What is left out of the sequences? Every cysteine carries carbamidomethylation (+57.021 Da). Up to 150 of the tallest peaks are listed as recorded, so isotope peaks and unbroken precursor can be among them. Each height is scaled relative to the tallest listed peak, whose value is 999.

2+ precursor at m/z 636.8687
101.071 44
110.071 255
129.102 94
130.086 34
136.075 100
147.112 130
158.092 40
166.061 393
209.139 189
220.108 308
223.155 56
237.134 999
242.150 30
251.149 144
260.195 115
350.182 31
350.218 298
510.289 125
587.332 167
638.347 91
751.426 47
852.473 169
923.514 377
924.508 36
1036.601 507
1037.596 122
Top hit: VHLATLQSYLK
Match confidence: very strong
Next best: -
Modified residues: none; Molecular formula: C59H97N15O16; Calculated mass: 1271.7238 Da; Mass error: -0.7 ppm; Backbone bonds with an ion: 8 of 10; Measured neutral mass: 1271.723 Da; Order not fixed by the main ion series: L6-Q7, S8-Y9
Interpreted peaks: imm(Q) = 101.071, imm(H) = 110.071, y1-H2O = 129.102, y1-NH3 = 130.086, imm(Y) = 136.075, y1 = 147.112, a2 = 209.139, HL-CO internal = 223.155, b2 = 237.134, LQ internal = 242.150, HL internal = 251.149, y2 = 260.195, b3 = 350.218, y4 = 510.289, y10(2+) = 587.332, y6 = 751.426, y7 = 852.473, y8 = 923.514, y9 = 1036.601, y9 iso1 = 1037.596

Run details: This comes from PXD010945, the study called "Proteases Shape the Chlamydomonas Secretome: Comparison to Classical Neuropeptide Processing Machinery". The sample originates from Chlamydomonas reinhardtii. Conditions of this sample: material: soluble secretome of mating gametes; extract: SDS-PAGE gel slice, tryptic digest. Peptides were generated by digestion with trypsin. These spectra were measured on Orbitrap Fusion.